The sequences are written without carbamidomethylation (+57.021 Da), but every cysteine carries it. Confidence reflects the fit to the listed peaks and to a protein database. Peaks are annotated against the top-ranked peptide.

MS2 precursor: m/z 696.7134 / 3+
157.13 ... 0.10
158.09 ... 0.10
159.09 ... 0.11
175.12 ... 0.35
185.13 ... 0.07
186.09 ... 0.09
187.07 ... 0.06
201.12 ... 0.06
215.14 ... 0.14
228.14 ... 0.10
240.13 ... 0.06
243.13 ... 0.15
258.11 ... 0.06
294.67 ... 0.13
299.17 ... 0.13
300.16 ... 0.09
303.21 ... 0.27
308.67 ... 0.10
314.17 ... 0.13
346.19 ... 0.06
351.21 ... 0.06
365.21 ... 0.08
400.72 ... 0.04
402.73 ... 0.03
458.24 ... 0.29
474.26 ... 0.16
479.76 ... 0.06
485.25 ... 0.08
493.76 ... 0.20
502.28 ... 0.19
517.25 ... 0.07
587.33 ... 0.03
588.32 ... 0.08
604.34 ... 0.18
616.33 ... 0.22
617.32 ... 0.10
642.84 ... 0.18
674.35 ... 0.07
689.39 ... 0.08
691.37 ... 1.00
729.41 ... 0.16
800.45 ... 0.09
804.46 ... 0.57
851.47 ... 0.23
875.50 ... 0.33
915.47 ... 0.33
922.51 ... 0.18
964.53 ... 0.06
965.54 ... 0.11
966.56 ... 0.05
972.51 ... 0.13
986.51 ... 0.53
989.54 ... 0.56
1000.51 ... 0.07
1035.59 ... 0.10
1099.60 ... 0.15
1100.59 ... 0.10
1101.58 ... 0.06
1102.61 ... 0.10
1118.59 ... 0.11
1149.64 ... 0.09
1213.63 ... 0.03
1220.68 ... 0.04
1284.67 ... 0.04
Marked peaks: 691.37: y6 | 804.46: y7 | 989.54: y9 | 986.51: b9 | 175.12: y1 | 875.50: y8 | 915.47: b8 | 458.24: b8^2+ | 303.21: y2 | 851.47: b8-64 | 616.33: b5 | 493.76: b9^2+ | 922.51: b9-64 | 604.34: y5 | 642.84: b12^2+ | 729.41: b6 | 1099.60: b10 | 299.17: int ALN | 972.51: y9-17 | 228.14: int LN | 158.09: y1-17 | 1102.61: y10 | 1035.59: b10-64 | 308.67: b5^2+ | 157.13: int LA-28 | 800.45: b7 | 186.09: int NA | 1149.64: b11-64 | 300.16: b5-17^2+ | 485.25: b9-17^2+ | 365.21: b6^2+ | 185.13: int LA | 517.25: b4 | 674.35: y6-17 | 258.11: int ADA | 187.07: int AD | 346.19: y6^2+ | 201.12: int IS | 1284.67: b12 | 1220.68: b12-64 | 400.72: b7^2+ | 402.73: y7^2+ | 587.33: y11^2+ | 1213.63: b11
Call: VRM[Oxidation]NVLADALNAISTAEKR
Conf.: very strong
Modified residues: oxidation on M3
Mass error: +1.3 ppm
Matched intensity: 79%
Cleavages seen: 13 of 18
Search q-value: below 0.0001
Organism: Dreissena polymorpha
Order not shown by the fragments: V1-N4, T15-E17

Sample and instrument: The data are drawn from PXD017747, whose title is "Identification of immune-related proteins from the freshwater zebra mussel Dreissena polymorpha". organism=Dreissena polymorpha. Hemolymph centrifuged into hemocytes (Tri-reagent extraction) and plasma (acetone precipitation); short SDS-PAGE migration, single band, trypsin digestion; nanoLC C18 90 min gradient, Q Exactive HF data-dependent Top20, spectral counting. Proteins were proteolysed with trypsin. MS/MS acquired on Q Exactive HF.